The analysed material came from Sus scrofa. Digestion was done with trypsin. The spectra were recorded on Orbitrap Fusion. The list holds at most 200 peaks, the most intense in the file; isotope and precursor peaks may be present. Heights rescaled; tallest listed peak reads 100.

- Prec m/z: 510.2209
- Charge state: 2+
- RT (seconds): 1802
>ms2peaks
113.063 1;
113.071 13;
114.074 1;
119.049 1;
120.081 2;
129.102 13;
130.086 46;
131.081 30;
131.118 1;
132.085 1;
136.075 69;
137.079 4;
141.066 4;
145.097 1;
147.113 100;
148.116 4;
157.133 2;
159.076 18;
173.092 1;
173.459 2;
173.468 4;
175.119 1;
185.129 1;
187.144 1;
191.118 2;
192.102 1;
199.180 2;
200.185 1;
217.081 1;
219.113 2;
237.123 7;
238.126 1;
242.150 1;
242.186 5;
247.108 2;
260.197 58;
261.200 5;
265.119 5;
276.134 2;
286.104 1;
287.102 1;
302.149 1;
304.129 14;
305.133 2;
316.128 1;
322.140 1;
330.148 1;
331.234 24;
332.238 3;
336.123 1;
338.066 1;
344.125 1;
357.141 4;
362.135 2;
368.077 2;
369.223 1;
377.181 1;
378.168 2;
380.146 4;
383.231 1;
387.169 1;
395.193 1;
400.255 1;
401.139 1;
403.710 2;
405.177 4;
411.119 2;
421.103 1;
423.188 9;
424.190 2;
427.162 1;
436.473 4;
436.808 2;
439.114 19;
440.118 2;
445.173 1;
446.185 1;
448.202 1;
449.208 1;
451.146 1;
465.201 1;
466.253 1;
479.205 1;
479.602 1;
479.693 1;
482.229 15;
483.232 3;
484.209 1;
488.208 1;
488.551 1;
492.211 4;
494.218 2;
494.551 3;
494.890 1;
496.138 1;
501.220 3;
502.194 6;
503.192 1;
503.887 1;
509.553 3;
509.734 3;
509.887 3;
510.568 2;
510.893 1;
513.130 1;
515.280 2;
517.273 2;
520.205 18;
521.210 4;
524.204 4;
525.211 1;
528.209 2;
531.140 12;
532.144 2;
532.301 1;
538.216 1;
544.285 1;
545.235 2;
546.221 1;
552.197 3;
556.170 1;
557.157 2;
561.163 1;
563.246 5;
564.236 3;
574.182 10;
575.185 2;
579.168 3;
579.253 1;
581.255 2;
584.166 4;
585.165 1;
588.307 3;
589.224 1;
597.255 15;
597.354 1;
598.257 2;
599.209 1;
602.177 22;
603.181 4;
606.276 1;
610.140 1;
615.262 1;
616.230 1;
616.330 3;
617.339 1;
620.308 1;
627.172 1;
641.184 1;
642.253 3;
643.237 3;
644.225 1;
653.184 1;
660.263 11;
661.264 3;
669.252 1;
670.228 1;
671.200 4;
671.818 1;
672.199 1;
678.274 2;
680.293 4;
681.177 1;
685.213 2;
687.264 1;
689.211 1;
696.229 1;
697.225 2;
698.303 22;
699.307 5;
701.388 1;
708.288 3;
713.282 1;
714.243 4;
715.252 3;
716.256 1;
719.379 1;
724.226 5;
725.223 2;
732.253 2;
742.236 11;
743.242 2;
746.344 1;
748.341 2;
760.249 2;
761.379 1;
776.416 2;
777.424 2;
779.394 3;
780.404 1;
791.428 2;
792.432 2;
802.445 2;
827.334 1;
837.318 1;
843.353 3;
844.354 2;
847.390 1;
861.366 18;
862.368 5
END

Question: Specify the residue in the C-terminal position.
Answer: Lysine, written K.

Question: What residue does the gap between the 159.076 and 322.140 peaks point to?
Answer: The observed gap, 163.064, agrees with the residue mass of tyrosine (Y), 163.063.

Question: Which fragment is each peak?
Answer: y1 +K = 147.113, y2 +I = 260.197, y3 +A = 331.234, y4 +C[Trioxidation] = 482.229, y5 +D = 597.255, y6 +T = 698.303, y7 +Y = 861.366, b2 +GT = 159.076, b3 +Y = 322.140, b4 +T = 423.188, b5 +D = 538.216, b6 +C[Trioxidation] = 689.211, b7 +A = 760.249, y1-H2O = 129.102, y1-NH3 = 130.086, y2-H2O = 242.186, y4-NH3 = 465.201, y6-H2O = 680.293, y7-H2O = 843.353, b2-H2O = 141.066, b3-H2O = 304.129, b4-H2O = 405.177, b5-H2O = 520.205, b6-H2O = 671.200, b7-H2O = 742.236, a2 = 131.081, a4 = 395.193, a7 = 732.253, precursor-H2O 2+ = 501.220, internal-AI-CO = 157.133, internal-AI = 185.129, internal-TD = 217.081, internal-TY-CO = 237.123, internal-TY-H2O = 247.108, internal-TY = 265.119, internal-C[Trioxidation]AI = 336.123, internal-DC[Trioxidation]A = 338.066, internal-YTD-H2O = 362.135, internal-TDC[Trioxidation] = 368.077, internal-YTD = 380.146, internal-TDC[Trioxidation]A = 439.114, internal-DC[Trioxidation]AI = 451.146, internal-YTDC[Trioxidation] = 531.140, immonium Y = 136.075, a2 isotope = 132.085, immonium Y isotope = 137.079, y1 isotope = 148.116, internal-TY-CO isotope = 238.126, y2 isotope = 261.200, b3-H2O isotope = 305.133, y3 isotope = 332.238, b4 isotope = 424.190, internal-TDC[Trioxidation]A isotope = 440.118, y4 isotope = 483.232, b5-H2O isotope = 521.210, internal-YTDC[Trioxidation] isotope = 532.144, y5 isotope = 598.257, b6-H2O isotope = 672.199, y6 isotope = 699.307, b7-H2O isotope = 743.242, y7-H2O isotope = 844.354, y7 isotope = 862.368

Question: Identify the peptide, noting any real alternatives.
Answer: GTYTDC[Trioxidation]AIK
Conf.: fairly high, 90%
Could also be: -